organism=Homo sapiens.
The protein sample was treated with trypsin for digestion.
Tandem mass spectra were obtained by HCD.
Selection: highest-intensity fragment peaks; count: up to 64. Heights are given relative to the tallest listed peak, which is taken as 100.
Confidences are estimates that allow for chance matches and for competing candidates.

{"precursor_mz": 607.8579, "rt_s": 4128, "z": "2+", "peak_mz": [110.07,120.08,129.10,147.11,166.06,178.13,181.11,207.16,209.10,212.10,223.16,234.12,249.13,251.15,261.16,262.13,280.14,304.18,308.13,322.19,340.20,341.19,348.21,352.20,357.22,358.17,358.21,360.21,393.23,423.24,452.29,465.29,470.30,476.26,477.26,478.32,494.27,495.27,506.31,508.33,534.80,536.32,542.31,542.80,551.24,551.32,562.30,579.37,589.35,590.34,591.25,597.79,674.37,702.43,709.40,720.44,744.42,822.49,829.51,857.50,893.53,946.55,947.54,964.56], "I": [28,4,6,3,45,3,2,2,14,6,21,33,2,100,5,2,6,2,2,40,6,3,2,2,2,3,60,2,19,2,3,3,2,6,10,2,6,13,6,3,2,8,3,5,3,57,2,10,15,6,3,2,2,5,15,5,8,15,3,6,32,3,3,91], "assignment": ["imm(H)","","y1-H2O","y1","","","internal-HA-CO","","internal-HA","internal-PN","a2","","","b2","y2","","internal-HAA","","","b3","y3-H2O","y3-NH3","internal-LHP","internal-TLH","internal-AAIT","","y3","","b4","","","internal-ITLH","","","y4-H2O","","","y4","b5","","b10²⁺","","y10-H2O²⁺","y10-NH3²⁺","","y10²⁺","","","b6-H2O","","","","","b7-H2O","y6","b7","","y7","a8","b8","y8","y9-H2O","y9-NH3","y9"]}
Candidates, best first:
* IHAAITLHPNK, confident
Precursor error: +6.7 ppm
Matched intensity: 79%
Cleavages seen: 9 of 10
Protein match: Chondroitin sulfate synthase 3 (CHSY3, Q70JA7)
Residues: 387-397
Residues the ladder does not order: T6-L7